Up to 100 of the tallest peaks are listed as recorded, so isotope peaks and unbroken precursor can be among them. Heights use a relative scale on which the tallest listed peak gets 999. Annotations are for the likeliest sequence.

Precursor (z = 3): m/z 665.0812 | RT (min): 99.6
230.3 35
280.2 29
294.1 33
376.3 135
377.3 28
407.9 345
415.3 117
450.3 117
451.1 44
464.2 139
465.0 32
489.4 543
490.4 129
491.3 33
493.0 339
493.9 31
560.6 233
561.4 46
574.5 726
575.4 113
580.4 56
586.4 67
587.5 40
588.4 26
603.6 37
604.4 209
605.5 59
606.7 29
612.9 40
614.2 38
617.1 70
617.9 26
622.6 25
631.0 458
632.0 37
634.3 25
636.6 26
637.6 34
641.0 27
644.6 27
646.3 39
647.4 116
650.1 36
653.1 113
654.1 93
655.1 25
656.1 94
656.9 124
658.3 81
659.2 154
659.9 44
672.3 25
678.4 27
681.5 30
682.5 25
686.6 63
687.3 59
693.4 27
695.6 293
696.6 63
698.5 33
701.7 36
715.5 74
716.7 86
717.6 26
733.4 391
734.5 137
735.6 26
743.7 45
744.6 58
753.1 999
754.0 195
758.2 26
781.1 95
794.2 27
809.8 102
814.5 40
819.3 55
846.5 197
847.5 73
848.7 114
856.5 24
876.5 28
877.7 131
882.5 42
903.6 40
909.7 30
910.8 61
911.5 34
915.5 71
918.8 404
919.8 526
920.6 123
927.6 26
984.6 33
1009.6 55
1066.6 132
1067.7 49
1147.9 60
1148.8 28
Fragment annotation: y(1) +K(tmt) (376.3), y(2) +L (489.4), y(3) +D (604.4), y(4) +E (733.4), y(5) +I (846.5), y(6) +Y (1009.6), y(7) +G (1066.6), y(9) 2+ +NI (647.4), b(3) +(tmt)-K(tmt)LN (814.5), b(3) 2+ (407.9), b(4) +I (927.6), b(5) +G (984.6), b(5) 2+ (493.0), b(6) +Y (1147.9), b(6) 2+ (574.5), b(7) 2+ +I (631.0), b(8) 2+ +E (695.6), b(9) 2+ +D (753.1), b(10) 2+ +L (809.8), y(3)-H2O (586.4), precursor-H2O 3+ (659.2), y(1) isotope (377.3), y(2) isotope (490.4), y(3) isotope (605.5), y(4) isotope (734.5), y(5) isotope (847.5), y(7) isotope (1067.7), b(6) isotope (1148.8)
Shortlist:
1. (tmt)-K(tmt)LNIGYIEDLK(tmt), 0.99
Mods: a TMT 6/10/11-plex tag on the N-terminus, a TMT 6/10/11-plex tag on K1 and a TMT 6/10/11-plex tag on K11; Elemental formula: C84[13C]12H160N17[15N]3O24; Theoretical neutral mass: 1992.2228 Da; Matched intensity: 55%; Backbone bonds with an ion: 9 of 10; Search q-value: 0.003; Protein: Plasminogen activator inhibitor 2 (SERPINB2, P05120); Location: 240-250; Species: Homo sapiens; Specificity: one end was not made by the enzyme

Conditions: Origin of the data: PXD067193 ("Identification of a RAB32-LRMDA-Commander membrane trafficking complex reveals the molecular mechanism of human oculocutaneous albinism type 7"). The sample analysed here came from Homo sapiens. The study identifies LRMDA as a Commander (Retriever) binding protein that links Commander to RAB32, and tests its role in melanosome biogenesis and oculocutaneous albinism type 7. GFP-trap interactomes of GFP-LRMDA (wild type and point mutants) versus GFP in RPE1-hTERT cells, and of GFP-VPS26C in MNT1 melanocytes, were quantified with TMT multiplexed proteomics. GFP-trap pulldowns from stably transduced cells; on-bead reduction, alkylation, trypsin digestion; TMT 10plex/TMTpro16 labelling, pooling, high-pH RP fractionation; nano-LC Orbitrap Fusion SPS-MS3 data-dependent acquisition; Proteome Discoverer quantification. Sample conditions: material: GFP-trap pulldown from cultured cells; treatment: GFP-trap pull-down; method: TMT 10plex, high-pH fractionated, SPS-MS3, Proteome Discoverer result file. The proteins had been digested by trypsin. How were the ions fragmented? By CID. Fragment tolerance: 0.5 m/z.